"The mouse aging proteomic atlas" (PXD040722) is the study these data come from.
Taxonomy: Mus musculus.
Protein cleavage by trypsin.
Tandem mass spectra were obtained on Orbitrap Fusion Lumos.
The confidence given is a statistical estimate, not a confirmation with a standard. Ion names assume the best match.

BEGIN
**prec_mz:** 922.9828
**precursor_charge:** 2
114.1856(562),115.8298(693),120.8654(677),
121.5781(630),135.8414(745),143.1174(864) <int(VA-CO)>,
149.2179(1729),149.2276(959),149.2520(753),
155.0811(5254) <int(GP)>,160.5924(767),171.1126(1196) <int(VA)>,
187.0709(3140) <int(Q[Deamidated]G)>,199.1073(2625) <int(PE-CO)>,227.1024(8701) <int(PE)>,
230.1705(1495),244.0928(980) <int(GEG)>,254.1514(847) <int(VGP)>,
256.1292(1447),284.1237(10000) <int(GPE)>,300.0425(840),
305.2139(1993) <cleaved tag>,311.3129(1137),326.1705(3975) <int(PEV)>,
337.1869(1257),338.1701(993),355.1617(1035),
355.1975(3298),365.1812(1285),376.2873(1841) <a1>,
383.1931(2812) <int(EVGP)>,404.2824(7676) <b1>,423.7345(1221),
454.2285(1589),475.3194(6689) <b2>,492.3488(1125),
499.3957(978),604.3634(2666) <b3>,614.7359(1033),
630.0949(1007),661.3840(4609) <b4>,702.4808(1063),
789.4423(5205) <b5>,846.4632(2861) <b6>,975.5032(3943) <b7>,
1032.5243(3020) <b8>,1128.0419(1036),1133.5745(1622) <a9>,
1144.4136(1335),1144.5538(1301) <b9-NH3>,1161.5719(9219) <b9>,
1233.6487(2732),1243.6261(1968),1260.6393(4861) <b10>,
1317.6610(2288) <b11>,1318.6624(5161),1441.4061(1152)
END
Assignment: [TMTpro]-VAQ[Deamidated]GQGEGEVGPEVAL
Confidence in the match: 0.99
Next best: nothing close
Modifications: a TMTpro tag on the N-terminus and deamidation on Q3; Bond coverage: 11 of 15; From protein: NADH dehydrogenase [ubiquinone] 1 beta subcomplex subunit 7 (Ndufb7, Q9CR61); Location: 122-137; Organism: Mus musculus; Residues whose order the peaks leave open: P12-L16